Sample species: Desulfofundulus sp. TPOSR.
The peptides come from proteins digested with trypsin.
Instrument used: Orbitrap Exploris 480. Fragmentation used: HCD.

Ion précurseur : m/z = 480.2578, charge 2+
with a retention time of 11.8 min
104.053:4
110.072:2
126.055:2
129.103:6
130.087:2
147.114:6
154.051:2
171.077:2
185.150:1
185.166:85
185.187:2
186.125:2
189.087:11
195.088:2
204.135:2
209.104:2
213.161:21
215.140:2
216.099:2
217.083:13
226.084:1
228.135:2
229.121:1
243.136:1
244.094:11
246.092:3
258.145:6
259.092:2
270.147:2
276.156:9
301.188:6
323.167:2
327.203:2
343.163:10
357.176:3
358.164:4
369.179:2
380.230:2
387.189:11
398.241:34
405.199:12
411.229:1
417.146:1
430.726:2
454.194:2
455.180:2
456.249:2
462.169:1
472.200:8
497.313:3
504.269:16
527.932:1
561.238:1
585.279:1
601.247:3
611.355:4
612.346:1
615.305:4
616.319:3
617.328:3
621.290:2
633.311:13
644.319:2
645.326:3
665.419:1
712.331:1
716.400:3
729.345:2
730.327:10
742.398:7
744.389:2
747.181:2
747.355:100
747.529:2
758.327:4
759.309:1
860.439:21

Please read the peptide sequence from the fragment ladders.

Charge 2+ and m/z 480.2578 put the neutral mass of the precursor at 958.501 Da.

y series (read from the C-terminus; start 19.018, water plus a proton):
y1 147.114: +128.096 = K
y2 276.156: +129.042 = E
y3 405.199: +129.043 = E
y4 504.269: +99.070 = V
y5 633.311: +129.042 = E
y6 747.355: +114.044 = N
y7 860.439: +113.084 = L/I
How far from the last y ion to MH+? 99.07 = V

Stepping through the b ions from the N-terminus, beginning from a proton (1.007):
b2 213.161: +212.154 = a mass that would fit L/I + V
b3 327.203: +114.042 = N
b4 456.249: +129.046 = E

We match the spectrum to VINEVEEK, calculated mass 958.497 Da. The mass differences alone cannot distinguish L from I.

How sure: 99%
Annotation: y_1-H2O at 129.103 | y_1-NH3 at 130.087 | y_1 at 147.114 | a_2 at 185.166 | b_2 at 213.161 | int NE-CO at 216.099 | int NE-H2O at 226.084 | int IN at 228.135 | int EV at 229.121 | int NE at 244.094 | y_2-H2O at 258.145 | int EE at 259.092 | y_2 at 276.156 | b_3 at 327.203 | int NEV at 343.163 | int INE at 357.176 | int EVE at 358.164 | y_3-H2O at 387.189 | y_3 at 405.199 | y_7^2+ at 430.726 | b_4 at 456.249 | y_4 at 504.269 | y_5-H2O at 615.305 | y_5 at 633.311 | y_6-H2O at 729.345 | y_6-NH3 at 730.327 | y_6 at 747.355 | y_7 at 860.439
Looks chimeric with: SEMNVPPGK [z=2] - y_2 at 204.135 | b_2 at 217.083 | y_3 at 301.188 | y_4 at 398.241 | b_4 at 462.169 | y_5 at 497.313 | b_5 at 561.238 | y_6 at 611.355 | y_7 at 742.398